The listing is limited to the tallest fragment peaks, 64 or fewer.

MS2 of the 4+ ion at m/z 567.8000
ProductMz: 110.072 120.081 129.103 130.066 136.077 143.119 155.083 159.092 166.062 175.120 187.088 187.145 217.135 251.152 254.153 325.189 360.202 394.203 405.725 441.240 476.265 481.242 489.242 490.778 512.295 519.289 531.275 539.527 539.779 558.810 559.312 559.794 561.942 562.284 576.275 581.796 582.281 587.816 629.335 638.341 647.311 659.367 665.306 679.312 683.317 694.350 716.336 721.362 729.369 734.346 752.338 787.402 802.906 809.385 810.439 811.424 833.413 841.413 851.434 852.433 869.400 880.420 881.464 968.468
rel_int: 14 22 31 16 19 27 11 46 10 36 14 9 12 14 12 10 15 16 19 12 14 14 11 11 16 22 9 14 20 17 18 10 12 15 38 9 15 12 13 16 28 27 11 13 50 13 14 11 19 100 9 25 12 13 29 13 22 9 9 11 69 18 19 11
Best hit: IHEEGERIPLTIADFDREK
Probability: 0.90
Could also be: none
Molecular formula: C99H158N28O33 | Calculated mass: 2267.1546 Da | Error: +7.2 ppm | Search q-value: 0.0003 | Measured neutral mass: 2267.171 Da | Order taken from the database: E3-P9, F15-K19
Annotated peaks: 694.35 -> y5; 809.39 -> y6; 880.42 -> y7; 539.53 -> y18^4; 251.15 -> b2; 531.28 -> b9^2; 587.82 -> b10^2; 638.34 -> b11^2; 129.10 -> y1-H2O; 629.34 -> b11-H2O^2; 110.07 -> imm H; 120.08 -> imm F; 539.78 -> y18^4 isotope

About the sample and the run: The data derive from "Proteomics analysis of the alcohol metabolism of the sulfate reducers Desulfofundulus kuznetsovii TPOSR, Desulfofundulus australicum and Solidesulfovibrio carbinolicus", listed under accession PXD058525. The sample: material: cells; genotype: wild type; treatment: electron donor: methanol; dose: 20 mM; medium: sulfate basal medium with cobalt and vitamin B12; time: mid-exponential phase. Cleavage enzyme: trypsin. Acquired on Orbitrap Exploris 480 with HCD.